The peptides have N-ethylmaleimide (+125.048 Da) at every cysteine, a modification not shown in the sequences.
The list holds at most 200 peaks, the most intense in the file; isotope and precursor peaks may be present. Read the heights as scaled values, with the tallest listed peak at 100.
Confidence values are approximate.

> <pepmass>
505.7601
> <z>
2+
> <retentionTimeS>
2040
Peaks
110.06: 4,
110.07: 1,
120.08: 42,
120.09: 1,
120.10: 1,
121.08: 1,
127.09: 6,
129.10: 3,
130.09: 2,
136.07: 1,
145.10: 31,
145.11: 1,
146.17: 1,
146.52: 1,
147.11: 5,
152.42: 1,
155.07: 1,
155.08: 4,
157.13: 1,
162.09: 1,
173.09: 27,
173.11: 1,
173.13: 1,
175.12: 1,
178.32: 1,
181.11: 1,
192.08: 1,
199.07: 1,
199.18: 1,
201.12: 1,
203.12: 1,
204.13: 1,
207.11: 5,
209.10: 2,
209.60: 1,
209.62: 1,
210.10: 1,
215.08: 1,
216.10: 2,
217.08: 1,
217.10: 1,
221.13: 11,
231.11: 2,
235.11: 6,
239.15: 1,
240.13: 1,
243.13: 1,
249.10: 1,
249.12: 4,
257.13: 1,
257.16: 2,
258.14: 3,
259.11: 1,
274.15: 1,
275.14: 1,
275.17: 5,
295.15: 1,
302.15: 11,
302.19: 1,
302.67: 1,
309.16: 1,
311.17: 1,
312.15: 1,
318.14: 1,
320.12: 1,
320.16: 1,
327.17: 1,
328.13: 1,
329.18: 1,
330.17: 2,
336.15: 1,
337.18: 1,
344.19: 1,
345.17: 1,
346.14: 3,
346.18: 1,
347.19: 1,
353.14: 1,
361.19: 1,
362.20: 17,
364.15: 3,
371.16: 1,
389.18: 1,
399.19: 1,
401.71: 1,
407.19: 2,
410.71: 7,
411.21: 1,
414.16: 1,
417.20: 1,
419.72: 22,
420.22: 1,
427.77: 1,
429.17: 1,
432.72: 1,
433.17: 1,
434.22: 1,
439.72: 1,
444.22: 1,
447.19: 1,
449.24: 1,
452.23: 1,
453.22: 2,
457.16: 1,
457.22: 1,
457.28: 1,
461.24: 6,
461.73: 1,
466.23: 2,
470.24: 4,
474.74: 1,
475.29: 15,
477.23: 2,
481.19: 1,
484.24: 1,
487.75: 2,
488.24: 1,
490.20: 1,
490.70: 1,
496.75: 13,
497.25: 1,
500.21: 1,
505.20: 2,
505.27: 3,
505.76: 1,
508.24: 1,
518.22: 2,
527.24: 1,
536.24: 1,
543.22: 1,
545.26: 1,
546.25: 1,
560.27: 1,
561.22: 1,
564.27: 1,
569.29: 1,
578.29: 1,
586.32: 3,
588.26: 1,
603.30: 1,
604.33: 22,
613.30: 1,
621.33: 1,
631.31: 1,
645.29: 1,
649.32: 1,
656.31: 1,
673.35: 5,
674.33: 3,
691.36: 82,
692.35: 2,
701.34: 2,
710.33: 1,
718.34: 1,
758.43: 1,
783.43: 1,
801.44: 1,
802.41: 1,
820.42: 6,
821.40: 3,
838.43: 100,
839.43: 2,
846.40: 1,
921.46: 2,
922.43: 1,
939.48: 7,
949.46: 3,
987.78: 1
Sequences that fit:
#1 ATFSELSQK (low, 60%)
#2 ATFSEISQK (very low, 35%)
Leucine and isoleucine cannot be told apart here.
Identified fragments, assuming the first:
120.08  imm(F)
121.08  imm(F) isotope
129.10  y1-H2O
130.09  y1-NH3
145.10  a2
147.11  y1
155.08  b2-H2O
173.09  b2
173.13  internal LS-CO
199.07  internal SE-H2O
201.12  internal LS
207.11  internal FS-CO
216.10  internal SQ
217.08  internal SE
217.10  internal FS-H2O
221.13  internal TF-CO
231.11  internal TF-H2O
235.11  internal FS
243.13  internal EL
249.12  internal TF
257.16  y2-H2O
258.14  y2-NH3
275.17  y2
302.15  b3-H2O
302.67  y5++
311.17  internal LSQ-H2O
312.15  internal SEL-H2O
318.14  internal TFS-H2O
320.16  b3
329.18  internal LSQ
330.17  internal SEL
336.15  internal TFS
337.18  y6-H2O++
344.19  y3-H2O
345.17  y3-NH3
346.14  internal FSE-H2O
346.18  y6++
362.20  y3
364.15  internal FSE
389.18  b4-H2O
407.19  b4
410.71  y7-H2O++
411.21  y7-NH3++
417.20  internal SELS
419.72  y7++
420.22  y7++ isotope
457.28  y4-H2O
461.24  y8-H2O++
461.73  y8-NH3++
470.24  y8++
475.29  y4
477.23  internal FSEL
496.75  prec-H2O++
497.25  prec-H2O++ isotope
505.76  prec++
518.22  b5-H2O
536.24  b5
586.32  y5-H2O
604.33  y5
621.33  a6
631.31  b6-H2O
649.32  b6
673.35  y6-H2O
691.36  y6
718.34  b7-H2O
820.42  y7-H2O
821.40  y7-NH3
838.43  y7
839.43  y7 isotope
846.40  b8-H2O
921.46  y8-H2O
939.48  y8

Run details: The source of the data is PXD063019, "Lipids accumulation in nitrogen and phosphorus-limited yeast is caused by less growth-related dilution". Species listed for the study: Yarrowia lipolytica and Rhodotorula toruloides. Recorded for this sample: strain: IFO0880; material: cells; method: label-free data-dependent acquisition, Orbitrap Fusion Lumos. Protease for the digest: trypsin. The data were collected using HCD fragmentation.